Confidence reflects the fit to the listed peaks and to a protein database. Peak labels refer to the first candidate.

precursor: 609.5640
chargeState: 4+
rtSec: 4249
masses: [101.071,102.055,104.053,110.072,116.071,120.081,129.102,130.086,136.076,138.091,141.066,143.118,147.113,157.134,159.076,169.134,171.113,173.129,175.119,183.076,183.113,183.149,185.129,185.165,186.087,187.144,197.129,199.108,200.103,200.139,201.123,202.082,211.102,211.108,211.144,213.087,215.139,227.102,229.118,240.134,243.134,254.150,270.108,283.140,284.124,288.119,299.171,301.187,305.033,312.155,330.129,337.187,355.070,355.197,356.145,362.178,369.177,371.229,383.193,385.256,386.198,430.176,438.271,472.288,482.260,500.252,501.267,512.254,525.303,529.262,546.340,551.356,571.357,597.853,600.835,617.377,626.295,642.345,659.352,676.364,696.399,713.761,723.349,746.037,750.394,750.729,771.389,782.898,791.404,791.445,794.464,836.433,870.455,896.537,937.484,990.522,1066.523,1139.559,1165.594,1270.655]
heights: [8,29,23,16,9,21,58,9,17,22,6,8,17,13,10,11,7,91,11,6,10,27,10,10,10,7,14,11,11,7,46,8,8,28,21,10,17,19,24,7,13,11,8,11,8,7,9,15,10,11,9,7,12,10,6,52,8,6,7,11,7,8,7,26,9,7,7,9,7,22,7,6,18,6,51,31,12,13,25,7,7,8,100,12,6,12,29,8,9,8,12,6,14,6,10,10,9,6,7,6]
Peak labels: {"imm(E)": 102.055, "imm(M)": 104.053, "imm(F)": 120.081, "y1-18": 129.102, "y1-17": 130.086, "y1": 147.113, "b2-17": 183.113, "b2": 200.139, "internal EGT-18": 270.108, "internal PNA": 283.140, "internal EGT": 288.119, "internal DDV": 330.129, "y6^2": 362.178, "internal GTIV": 371.229, "b7^2": 386.198, "internal PNAM[+15.9949]": 430.176, "b9^2": 500.252, "a5": 501.267, "y4": 512.254, "b5": 529.262, "y5": 626.295, "b6": 642.345, "y6-64": 659.352, "b13-18^2": 676.364, "y6": 723.349, "b7": 771.389, "b15-18^2": 791.404, "y7": 836.433, "b8": 870.455, "y8": 937.484, "y9": 1066.523, "b11-18": 1139.559, "y10": 1165.594, "b12": 1270.655}
Shortlist:
- AKDDVIEVEGTIVETLPNAM[+15.9949]FK (confident)
Modifications: oxidation on M20
Molecular formula: C107H175N25O37S
Mass error: -1.3 ppm
Backbone bonds with an ion: 14 of 21
Residues whose order the peaks leave open: A1-K2, D3-V5, G10-I12, A19-F21

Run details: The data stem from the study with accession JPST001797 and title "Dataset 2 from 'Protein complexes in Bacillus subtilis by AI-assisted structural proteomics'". The sample under study is from Bacillus subtilis subsp. subtilis str. 168. Conditions of this sample: strain: 168; material: cell debris (insoluble fraction); treatment: in-cell crosslinking with DSSO; fraction: SCX 5, SEC 7. The enzyme used for digestion was trypsin. Tandem mass spectra were obtained on Q Exactive HF.